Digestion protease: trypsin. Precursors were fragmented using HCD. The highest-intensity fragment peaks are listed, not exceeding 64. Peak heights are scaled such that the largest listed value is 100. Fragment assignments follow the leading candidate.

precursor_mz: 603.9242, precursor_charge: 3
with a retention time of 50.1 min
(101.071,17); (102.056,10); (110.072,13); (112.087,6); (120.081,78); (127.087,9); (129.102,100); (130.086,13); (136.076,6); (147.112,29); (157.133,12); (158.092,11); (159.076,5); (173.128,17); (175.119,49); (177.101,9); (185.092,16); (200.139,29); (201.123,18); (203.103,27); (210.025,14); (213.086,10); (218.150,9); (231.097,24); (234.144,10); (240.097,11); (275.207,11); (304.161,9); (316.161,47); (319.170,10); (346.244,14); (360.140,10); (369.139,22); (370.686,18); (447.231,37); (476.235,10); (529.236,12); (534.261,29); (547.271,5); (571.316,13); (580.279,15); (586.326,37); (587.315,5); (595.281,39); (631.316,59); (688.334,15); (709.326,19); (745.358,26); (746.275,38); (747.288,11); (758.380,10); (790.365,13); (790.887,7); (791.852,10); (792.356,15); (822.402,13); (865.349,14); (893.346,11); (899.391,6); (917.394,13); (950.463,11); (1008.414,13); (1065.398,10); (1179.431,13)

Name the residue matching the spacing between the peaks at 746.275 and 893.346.
Gap: 147.071 | Match: phenylalanine (F) | Residue mass: 147.068

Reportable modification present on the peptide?
Yes. To be listed: carbamidomethylation on C6.

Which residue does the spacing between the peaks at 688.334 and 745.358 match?
A gap of 57.024 fits glycine (G), residue mass 57.021.

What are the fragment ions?
mz,ion
175.119,y1+ +R
319.170,y3+ +SG
447.231,y5+ +GA
534.261,y6+ +S
631.316,y7+ +P
316.161,y7++
688.334,y8+ +G
745.358,y9+ +G
917.394,y11+ +GD
529.236,b5+
746.275,b7+ +C[Carbamidomethyl]G
893.346,b8+ +F
1065.398,b10+ +GD
1179.431,b12+ +GG
158.092,y1-NH3+
899.391,y11-H2O+
102.056,E immonium
112.087,R-NH3 immonium
120.081,F immonium

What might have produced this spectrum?
AREGDC[Carbamidomethyl]GFGDGGPSGASGR 0.99

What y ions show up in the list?
y1, y3, y5, y6, y7, y8, y9 and y11.

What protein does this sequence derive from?
Carboxypeptidase D (CPD, O75976), residues 190 to 208.

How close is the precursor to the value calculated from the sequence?
From the calculated m/z, 603.9238, an error of +0.6 ppm follows.